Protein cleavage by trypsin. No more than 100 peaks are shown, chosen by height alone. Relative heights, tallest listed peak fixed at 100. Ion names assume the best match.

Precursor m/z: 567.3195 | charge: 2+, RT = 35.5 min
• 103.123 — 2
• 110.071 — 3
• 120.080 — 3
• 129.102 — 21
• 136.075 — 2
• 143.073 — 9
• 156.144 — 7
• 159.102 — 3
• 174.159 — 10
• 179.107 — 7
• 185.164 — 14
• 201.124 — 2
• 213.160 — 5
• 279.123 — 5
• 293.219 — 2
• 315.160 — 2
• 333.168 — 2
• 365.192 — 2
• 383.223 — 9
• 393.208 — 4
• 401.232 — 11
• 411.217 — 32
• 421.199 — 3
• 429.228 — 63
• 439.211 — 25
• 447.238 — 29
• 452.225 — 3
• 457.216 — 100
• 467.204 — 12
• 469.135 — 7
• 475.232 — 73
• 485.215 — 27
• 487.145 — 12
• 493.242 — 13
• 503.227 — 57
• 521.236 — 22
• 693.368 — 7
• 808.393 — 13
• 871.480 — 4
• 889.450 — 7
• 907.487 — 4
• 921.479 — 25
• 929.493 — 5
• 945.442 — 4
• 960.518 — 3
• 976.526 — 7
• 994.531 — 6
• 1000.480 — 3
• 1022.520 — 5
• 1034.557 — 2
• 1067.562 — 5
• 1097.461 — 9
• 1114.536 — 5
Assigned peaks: 452.225 -> y3 +YNR, 693.368 -> y5 +QL, 808.393 -> y6 +D, 921.479 -> y7 +L, 1034.557 -> y8 +I, 213.160 -> b2 +VI, 185.164 -> a2, 136.075 -> imm(Y)
Plausible peptides:
* VILDQLYNR	good, 90%
Calculated monoisotopic mass: 1132.6241 Da; Precursor error: +0.3 ppm; Share of listed intensity explained: 10%; Backbone bonds with an ion: 5 of 8; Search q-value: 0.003